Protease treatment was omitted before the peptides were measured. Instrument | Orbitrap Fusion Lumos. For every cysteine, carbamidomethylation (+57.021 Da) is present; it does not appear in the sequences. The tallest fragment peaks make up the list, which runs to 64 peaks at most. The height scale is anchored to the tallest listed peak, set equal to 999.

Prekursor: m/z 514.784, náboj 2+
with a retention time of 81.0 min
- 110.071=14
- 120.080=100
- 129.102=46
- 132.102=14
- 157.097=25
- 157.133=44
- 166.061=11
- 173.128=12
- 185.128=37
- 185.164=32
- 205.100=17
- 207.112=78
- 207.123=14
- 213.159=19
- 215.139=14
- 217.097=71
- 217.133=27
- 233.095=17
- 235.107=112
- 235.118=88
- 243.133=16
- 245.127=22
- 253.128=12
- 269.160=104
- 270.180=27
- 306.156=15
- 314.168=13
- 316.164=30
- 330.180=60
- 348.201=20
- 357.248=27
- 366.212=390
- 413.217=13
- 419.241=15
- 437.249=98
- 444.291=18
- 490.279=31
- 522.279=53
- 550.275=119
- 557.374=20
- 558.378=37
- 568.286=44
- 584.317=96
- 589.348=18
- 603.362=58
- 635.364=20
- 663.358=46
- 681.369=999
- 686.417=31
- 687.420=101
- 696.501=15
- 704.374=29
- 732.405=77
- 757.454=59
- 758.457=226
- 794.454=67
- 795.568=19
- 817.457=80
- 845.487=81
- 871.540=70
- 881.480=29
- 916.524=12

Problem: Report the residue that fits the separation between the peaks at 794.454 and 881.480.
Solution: That is a gap of 87.026, so it matches serine (S) (residue mass 87.032).

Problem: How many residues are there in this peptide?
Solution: 9 residues.

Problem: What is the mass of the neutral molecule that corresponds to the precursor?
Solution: Neutral mass = 2 × (m/z − 1.00728) = 1027.553 Da.

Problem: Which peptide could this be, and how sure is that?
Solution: FSIPFAPHI
How sure: confident

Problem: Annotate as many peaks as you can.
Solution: 110.07 (Imm-H) | 120.08 (Imm-F) | 132.10 (y1) | 207.11 (a2) | 207.12 (internal PH-CO) | 217.10 (b2-H2O) | 217.13 (internal PF-CO) | 235.11 (b2) | 235.12 (internal PH) | 245.13 (internal PF) | 269.16 (y2) | 306.16 (internal APH) | 316.16 (internal PFA) | 330.18 (b3-H2O) | 348.20 (y3-H2O) | 366.21 (y3) | 413.22 (internal PFAP) | 419.24 (y4-H2O) | 437.25 (y4) | 550.28 (internal PFAPH) | 584.32 (y5) | 681.37 (y6) | 794.45 (y7) | 881.48 (y8)

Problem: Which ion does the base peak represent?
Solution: m/z 681.369 corresponds to y6, i.e. the last 6 residues (PFAPHI), charge 1+.

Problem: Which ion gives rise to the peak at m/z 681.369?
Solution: m/z 681.369 is labelled y6, which refers to the last 6 residues (PFAPHI), charge 1+.